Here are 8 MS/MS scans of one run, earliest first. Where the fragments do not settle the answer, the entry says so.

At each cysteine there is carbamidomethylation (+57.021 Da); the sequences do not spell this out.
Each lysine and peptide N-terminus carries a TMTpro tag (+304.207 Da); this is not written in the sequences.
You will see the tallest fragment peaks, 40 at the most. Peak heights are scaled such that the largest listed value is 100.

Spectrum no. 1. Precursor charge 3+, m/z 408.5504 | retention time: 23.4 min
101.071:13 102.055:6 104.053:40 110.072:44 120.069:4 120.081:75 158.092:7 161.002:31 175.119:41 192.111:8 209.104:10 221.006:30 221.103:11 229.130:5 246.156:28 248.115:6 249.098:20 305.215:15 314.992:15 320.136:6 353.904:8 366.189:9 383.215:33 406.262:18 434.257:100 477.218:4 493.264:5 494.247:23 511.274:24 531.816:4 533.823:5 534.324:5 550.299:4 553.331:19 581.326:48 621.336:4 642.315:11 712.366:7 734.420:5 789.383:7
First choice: EFMQHAR via the M+1 peak
Chance of being right: 99%
Lower-ranked matches: nothing close
Chemical formula: C47[13C]7H84N14[15N]2O14S
Order not shown by the fragments: none
Assignments:
101.071 13 immonium Q
102.055 6 immonium E
104.053 40 immonium M
110.072 44 immonium H
120.069 4 unknown
120.081 75 immonium F
158.092 7 y1-17
161.002 31 unknown
175.119 41 y1
192.111 8 y3^2+
209.104 10 internal HA
221.006 30 unknown
221.103 11 unknown
229.130 5 y2-17
246.156 28 y2
248.115 6 unknown
249.098 20 unknown
305.215 15 cleaved tag
314.992 15 unknown
320.136 6 unknown
353.904 8 unknown
366.189 9 y3-17
383.215 33 y3
406.262 18 a1
434.257 100 b1
477.218 4 unknown
493.264 5 y4-18
494.247 23 y4-17
511.274 24 y4
531.816 4 unknown
533.823 5 unknown
534.324 5 unknown
550.299 4 unknown
553.331 19 a2
581.326 48 b2
621.336 4 unknown
642.315 11 y5
712.366 7 b3
734.420 5 unknown
789.383 7 y6

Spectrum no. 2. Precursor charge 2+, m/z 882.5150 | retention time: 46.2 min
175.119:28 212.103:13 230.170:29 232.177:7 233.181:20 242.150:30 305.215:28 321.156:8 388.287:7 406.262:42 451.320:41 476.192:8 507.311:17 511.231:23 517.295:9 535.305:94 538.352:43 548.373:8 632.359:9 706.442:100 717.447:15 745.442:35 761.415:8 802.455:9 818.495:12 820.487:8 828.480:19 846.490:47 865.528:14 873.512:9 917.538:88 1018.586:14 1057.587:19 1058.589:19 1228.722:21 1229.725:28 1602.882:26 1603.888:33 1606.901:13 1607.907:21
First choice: TEPLTPNPASK via the M+1 peak
Chance of being right: 99%
Lower-ranked matches: nothing close
Chemical formula: C66[13C]14H133N15[15N]4O24
Order not shown by the fragments: P8-A9
Assignments:
175.119 28 unknown
212.103 13 internal PN
230.170 29 unknown
232.177 7 unknown
233.181 20 unknown
242.150 30 unknown
305.215 28 cleaved tag
321.156 8 unknown
388.287 7 unknown
406.262 42 b1
451.320 41 y1
476.192 8 unknown
507.311 17 a2
511.231 23 unknown
517.295 9 b2-18
535.305 94 b2
538.352 43 y2
548.373 8 unknown
632.359 9 b3
706.442 100 y4
717.447 15 a4
745.442 35 b4
761.415 8 unknown
802.455 9 unknown
818.495 12 a5
820.487 8 y5
828.480 19 b5-18
846.490 47 b5
865.528 14 unknown
873.512 9 unknown
917.538 88 y6
1018.586 14 y7
1057.587 19 b7
1058.589 19 b7 isotope
1228.722 21 y9
1229.725 28 y9 isotope
1602.882 26 unknown
1603.888 33 unknown
1606.901 13 unknown
1607.907 21 unknown

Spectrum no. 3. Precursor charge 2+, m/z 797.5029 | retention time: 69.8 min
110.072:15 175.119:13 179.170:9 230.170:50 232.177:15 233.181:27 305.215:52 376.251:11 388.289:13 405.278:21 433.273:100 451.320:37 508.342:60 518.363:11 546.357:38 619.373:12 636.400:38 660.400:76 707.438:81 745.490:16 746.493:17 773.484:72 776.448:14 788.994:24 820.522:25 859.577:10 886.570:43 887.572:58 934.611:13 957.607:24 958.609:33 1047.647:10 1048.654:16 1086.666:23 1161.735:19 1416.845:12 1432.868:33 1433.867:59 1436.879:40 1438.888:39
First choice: QLNLIAQGK via the M+1 peak
Chance of being right: 99%
Lower-ranked matches: nothing close
Chemical formula: C59[13C]14H127N15[15N]4O19
Order not shown by the fragments: none
Assignments:
110.072 15 unknown
175.119 13 unknown
179.170 9 unknown
230.170 50 unknown
232.177 15 unknown
233.181 27 unknown
305.215 52 cleaved tag
376.251 11 unknown
388.289 13 unknown
405.278 21 a1
433.273 100 b1
451.320 37 y1
508.342 60 y2
518.363 11 a2
546.357 38 b2
619.373 12 y3-17
636.400 38 y3
660.400 76 b3
707.438 81 y4
745.490 16 a4
746.493 17 a4 isotope
773.484 72 b4
776.448 14 unknown
788.994 24 unknown
820.522 25 y5
859.577 10 unknown
886.570 43 b5
887.572 58 b5 isotope
934.611 13 unknown
957.607 24 b6
958.609 33 b6 isotope
1047.647 10 y7
1048.654 16 y7 isotope
1086.666 23 unknown
1161.735 19 unknown
1416.845 12 unknown
1432.868 33 unknown
1433.867 59 unknown
1436.879 40 unknown
1438.888 39 unknown

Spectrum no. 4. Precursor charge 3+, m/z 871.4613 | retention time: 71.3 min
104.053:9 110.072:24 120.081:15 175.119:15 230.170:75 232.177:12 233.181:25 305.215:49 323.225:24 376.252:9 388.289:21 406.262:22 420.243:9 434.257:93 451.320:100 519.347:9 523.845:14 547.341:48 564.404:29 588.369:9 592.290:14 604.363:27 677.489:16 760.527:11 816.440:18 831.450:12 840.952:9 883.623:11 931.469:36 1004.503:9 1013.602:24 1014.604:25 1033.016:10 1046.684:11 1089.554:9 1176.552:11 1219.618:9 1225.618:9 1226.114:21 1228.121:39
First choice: EIGPDDMNMEEYKK via the M+1 peak
Chance of being right: 99%
Lower-ranked matches: nothing close
Chemical formula: C95[13C]21H186N20[15N]6O36S2
Order not shown by the fragments: P4-D5, M7-N8, M9-E10
Assignments:
104.053 9 immonium M
110.072 24 unknown
120.081 15 unknown
175.119 15 unknown
230.170 75 unknown
232.177 12 unknown
233.181 25 unknown
305.215 49 cleaved tag
323.225 24 unknown
376.252 9 unknown
388.289 21 unknown
406.262 22 a1
420.243 9 unknown
434.257 93 b1
451.320 100 y1
519.347 9 a2
523.845 14 y3^2+
547.341 48 b2
564.404 29 unknown
588.369 9 y4^2+
592.290 14 unknown
604.363 27 b3
677.489 16 unknown
760.527 11 unknown
816.440 18 b5
831.450 12 unknown
840.952 9 y8^2+
883.623 11 y2
931.469 36 b6
1004.503 9 y11^2+
1013.602 24 unknown
1014.604 25 unknown
1033.016 10 y12^2+
1046.684 11 y3
1089.554 9 y13^2+
1176.552 11 b8
1219.618 9 unknown
1225.618 9 unknown
1226.114 21 unknown
1228.121 39 unknown

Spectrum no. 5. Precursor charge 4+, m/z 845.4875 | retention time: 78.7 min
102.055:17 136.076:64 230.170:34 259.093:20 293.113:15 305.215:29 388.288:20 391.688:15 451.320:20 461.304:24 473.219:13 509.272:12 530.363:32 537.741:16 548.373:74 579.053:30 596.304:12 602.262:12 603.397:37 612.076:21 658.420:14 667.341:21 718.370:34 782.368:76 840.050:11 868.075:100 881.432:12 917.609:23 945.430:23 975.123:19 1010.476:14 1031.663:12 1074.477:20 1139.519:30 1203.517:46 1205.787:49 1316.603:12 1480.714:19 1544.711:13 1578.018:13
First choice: GM(ox)SADYEEILDVPKPQKPK via the M+1 peak
Chance of being right: 99%
Lower-ranked matches: nothing close
Chemical formula: C127[13C]28H253N27[15N]8O44S
Order not shown by the fragments: G1-M2, P13-K14, P15-K17
Assignments:
102.055 17 immonium E
136.076 64 immonium Y
230.170 34 unknown
259.093 20 internal EE
293.113 15 internal YE
305.215 29 cleaved tag
388.288 20 unknown
391.688 15 unknown
451.320 20 y1
461.304 24 unknown
473.219 13 unknown
509.272 12 b2
530.363 32 y2-18
537.741 16 unknown
548.373 74 y2
579.053 30 y7^3+
596.304 12 b3
602.262 12 unknown
603.397 37 y5^2+
612.076 21 y8^3+
658.420 14 internal KPQ
667.341 21 b4
718.370 34 b5-64
782.368 76 b5
840.050 11 unknown
868.075 100 y7^2+
881.432 12 b6-64
917.609 23 y8^2+
945.430 23 b6
975.123 19 y9^2+
1010.476 14 b7-64
1031.663 12 y10^2+
1074.477 20 b7
1139.519 30 b8-64
1203.517 46 b8
1205.787 49 y5
1316.603 12 b9
1480.714 19 b11-64
1544.711 13 b11
1578.018 13 unknown

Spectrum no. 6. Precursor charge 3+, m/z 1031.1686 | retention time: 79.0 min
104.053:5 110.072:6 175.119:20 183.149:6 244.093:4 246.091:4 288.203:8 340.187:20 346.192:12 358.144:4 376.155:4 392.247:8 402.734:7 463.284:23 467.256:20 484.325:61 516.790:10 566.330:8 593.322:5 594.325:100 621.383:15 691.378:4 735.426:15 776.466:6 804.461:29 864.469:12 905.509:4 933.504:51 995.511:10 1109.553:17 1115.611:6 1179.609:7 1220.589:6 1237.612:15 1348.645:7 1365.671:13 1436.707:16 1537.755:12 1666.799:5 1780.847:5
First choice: SAMPIEVM(ox)MNETAQQNMENHPVIR via the M+1 peak
Chance of being right: 95%
Lower-ranked matches: nothing close
Chemical formula: C122[13C]7H213N35[15N]2O42S4
Order not shown by the fragments: V7-M8, P21-V22
Assignments:
104.053 5 immonium M
110.072 6 immonium H
175.119 20 y1
183.149 6 unknown
244.093 4 internal NE
246.091 4 internal MN
288.203 8 y2
340.187 20 internal PIE
346.192 12 unknown
358.144 4 internal EVM(ox)-18
376.155 4 internal EVM(ox)
392.247 8 b1
402.734 7 unknown
463.284 23 b2
467.256 20 unknown
484.325 61 y4
516.790 10 unknown
566.330 8 a3
593.322 5 unknown
594.325 100 b3
621.383 15 y5
691.378 4 b4
735.426 15 y6
776.466 6 a5
804.461 29 b5
864.469 12 y7
905.509 4 a6
933.504 51 b6
995.511 10 y8
1109.553 17 y9
1115.611 6 b8-64
1179.609 7 b8
1220.589 6 y10-17
1237.612 15 y10
1348.645 7 y11-17
1365.671 13 y11
1436.707 16 y12
1537.755 12 y13
1666.799 5 y14
1780.847 5 y15

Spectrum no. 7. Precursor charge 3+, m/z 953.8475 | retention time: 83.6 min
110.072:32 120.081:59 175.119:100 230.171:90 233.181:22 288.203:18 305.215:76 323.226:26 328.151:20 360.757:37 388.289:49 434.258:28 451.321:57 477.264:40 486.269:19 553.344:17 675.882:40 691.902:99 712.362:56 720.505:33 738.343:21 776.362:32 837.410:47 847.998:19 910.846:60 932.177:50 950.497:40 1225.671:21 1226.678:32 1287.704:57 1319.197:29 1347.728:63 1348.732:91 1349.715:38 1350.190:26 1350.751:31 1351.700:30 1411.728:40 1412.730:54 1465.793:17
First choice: EMGSATSVAGVVN(deam)GESLEDIRK via the M+1 peak
Chance of being right: 55%
Lower-ranked matches: EMGSATSVAGVVNGESLEDIRK via the M+2 peak, probability 5%
A deamidated peptide is hard to tell from a heavier isotope of the unmodified one.
Assignments (first sequence):
110.072 32 unknown
120.081 59 unknown
175.119 100 unknown
230.171 90 unknown
233.181 22 unknown
288.203 18 unknown
305.215 76 cleaved tag
323.226 26 unknown
328.151 20 unknown
360.757 37 y3^2+
388.289 49 unknown
434.258 28 b1
451.321 57 y1
477.264 40 unknown
486.269 19 unknown
553.344 17 unknown
675.882 40 y9^2+
691.902 99 unknown
712.362 56 unknown
720.505 33 y3
738.343 21 unknown
776.362 32 unknown
837.410 47 unknown
847.998 19 unknown
910.846 60 unknown
932.177 50 unknown
950.497 40 unknown
1225.671 21 unknown
1226.678 32 unknown
1287.704 57 unknown
1319.197 29 unknown
1347.728 63 unknown
1348.732 91 unknown
1349.715 38 unknown
1350.190 26 unknown
1350.751 31 y9
1351.700 30 unknown
1411.728 40 unknown
1412.730 54 unknown
1465.793 17 y10

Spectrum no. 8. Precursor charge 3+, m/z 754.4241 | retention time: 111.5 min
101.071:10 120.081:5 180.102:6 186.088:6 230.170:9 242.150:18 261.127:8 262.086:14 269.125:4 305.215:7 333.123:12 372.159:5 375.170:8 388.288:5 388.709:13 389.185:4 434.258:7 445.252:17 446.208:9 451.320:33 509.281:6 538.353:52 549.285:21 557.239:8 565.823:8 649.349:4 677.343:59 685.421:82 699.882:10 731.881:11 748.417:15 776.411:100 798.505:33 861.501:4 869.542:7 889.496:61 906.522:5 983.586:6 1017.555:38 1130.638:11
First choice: EDQVIQLM(ox)NAIFSK via the M+1 peak
Chance of being right: 99%
Lower-ranked matches: nothing close
Chemical formula: C88[13C]14H168N20[15N]4O30S
Order not shown by the fragments: none
Assignments:
101.071 10 immonium Q
120.081 5 immonium F
180.102 6 unknown
186.088 6 internal NA
230.170 9 unknown
242.150 18 internal IQ
261.127 8 internal LM(ox)
262.086 14 internal M(ox)N
269.125 4 unknown
305.215 7 cleaved tag
333.123 12 internal M(ox)NA
372.159 5 unknown
375.170 8 internal LM(ox)N
388.288 5 unknown
388.709 13 unknown
389.185 4 internal QLM(ox)
434.258 7 b1
445.252 17 unknown
446.208 9 internal LM(ox)NA
451.320 33 y1
509.281 6 unknown
538.353 52 y2
549.285 21 b2
557.239 8 unknown
565.823 8 unknown
649.349 4 a3
677.343 59 b3
685.421 82 y3
699.882 10 unknown
731.881 11 unknown
748.417 15 prec-17^3+
776.411 100 b4
798.505 33 y4
861.501 4 a5
869.542 7 y5
889.496 61 b5
906.522 5 unknown
983.586 6 y6
1017.555 38 b6
1130.638 11 b7

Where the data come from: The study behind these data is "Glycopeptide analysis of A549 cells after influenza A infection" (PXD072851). The sample: organism: Homo sapiens; influenza A virus; strain: A549; material: cells; fraction: F14. Enzyme used for proteolysis: trypsin. Frag. method: HCD.